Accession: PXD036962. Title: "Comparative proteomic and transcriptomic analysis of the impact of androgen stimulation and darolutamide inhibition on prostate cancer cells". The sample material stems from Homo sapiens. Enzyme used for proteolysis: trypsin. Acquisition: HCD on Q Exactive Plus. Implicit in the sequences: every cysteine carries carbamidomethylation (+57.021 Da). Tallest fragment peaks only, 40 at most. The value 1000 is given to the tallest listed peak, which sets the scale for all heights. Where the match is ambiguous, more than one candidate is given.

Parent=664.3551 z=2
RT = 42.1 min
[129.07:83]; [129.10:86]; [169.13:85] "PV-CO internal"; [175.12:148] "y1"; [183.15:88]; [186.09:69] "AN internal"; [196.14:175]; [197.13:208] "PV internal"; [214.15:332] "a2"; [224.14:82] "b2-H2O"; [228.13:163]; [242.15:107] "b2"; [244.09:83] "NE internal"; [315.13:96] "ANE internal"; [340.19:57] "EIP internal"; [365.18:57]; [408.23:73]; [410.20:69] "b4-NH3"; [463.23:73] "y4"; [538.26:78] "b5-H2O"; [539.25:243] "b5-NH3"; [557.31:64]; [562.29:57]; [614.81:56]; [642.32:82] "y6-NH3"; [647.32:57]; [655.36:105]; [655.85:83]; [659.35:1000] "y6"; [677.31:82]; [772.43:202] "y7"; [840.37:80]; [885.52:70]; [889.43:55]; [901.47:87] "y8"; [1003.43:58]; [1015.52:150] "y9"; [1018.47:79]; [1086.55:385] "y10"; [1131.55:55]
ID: QIANEIPVSSNR
ID confidence: 99%
Modified residues: none
Theoretical neutral mass: 1326.6892 Da
Mass error: +4.9 ppm
Backbone bonds with an ion: 7 of 11
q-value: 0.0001
Source protein: 5'-3' exoribonuclease 1 (XRN1, Q8IZH2)
Protein positions: 1379-1390
Protein's organism: Homo sapiens
Precursor neutral mass: 1326.696 Da
Residues the ladder does not order: Q1-I2, P7-V8, S9-N11